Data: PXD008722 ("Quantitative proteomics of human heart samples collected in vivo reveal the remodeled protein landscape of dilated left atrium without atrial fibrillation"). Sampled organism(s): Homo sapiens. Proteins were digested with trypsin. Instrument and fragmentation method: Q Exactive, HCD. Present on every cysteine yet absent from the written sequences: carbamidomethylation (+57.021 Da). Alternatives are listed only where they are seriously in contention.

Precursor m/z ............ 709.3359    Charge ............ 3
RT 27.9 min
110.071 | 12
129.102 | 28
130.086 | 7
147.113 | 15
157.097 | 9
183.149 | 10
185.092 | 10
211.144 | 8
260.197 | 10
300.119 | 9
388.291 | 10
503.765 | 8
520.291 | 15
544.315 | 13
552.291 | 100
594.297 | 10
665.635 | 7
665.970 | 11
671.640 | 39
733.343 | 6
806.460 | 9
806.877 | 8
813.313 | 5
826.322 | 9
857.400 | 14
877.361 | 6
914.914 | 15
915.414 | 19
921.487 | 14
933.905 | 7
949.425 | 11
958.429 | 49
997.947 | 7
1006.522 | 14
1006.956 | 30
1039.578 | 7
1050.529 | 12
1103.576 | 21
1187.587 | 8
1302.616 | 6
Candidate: IPSDTFYDHEDTTTDKLK
Probability: 99%
Mods: none; Formula: C93H140N22O35; Monoisotopic mass: 2124.9851 Da; Precursor error: +0.3 ppm; Bonds covered: 14 of 17; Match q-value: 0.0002; Source protein: Dystroglycan 1 (DAG1, Q14118); Residues: 518-535; Stretches of unproven order: T12-D15
Peak assignments: 110.07 -> immonium H | 129.10 -> y1-H2O+ | 130.09 -> y1-NH3+ | 147.11 -> y1+ | 157.10 -> internal-PS-CO | 183.15 -> a2+ | 185.09 -> internal-PS | 211.14 -> b2+ | 260.20 -> y2+ | 300.12 -> internal-PSD | 388.29 -> y3+ | 594.30 -> y10++ | 671.64 -> y17+++ | 733.34 -> y12++ | 806.46 -> y7+ | 806.88 -> y13++ | 857.40 -> y14++ | 914.91 -> y15++ | 915.41 -> y15++ isotope | 921.49 -> y8+ | 933.91 -> b16++ | 949.43 -> y16-H2O++ | 958.43 -> y16++ | 997.95 -> y17-H2O++ | 1006.96 -> y17++ | 1050.53 -> y9+ | 1187.59 -> y10+ | 1302.62 -> y11+